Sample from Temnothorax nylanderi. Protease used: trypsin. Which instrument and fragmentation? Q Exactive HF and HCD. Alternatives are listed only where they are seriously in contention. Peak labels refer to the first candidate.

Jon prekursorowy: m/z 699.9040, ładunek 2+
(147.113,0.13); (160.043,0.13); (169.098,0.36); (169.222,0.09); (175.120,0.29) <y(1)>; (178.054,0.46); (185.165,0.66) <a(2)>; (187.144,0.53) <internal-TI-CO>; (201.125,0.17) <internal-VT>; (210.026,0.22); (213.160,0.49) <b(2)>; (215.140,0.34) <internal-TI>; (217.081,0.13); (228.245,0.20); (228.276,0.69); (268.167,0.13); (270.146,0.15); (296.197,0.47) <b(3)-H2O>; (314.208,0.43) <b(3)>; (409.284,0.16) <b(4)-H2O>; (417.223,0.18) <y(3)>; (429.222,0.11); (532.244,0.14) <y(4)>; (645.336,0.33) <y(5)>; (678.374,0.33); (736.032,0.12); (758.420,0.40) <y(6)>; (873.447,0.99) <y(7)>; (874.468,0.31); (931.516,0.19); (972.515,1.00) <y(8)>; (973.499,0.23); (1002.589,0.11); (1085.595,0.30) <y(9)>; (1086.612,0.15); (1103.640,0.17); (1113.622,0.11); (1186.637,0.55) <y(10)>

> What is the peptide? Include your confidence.
LVTIVDIIDQNR (very high, 99%)

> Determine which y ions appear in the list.
y1, y3, y4, y5, y6, y7, y8, y9 and y10.

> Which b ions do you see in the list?
b2 and b3.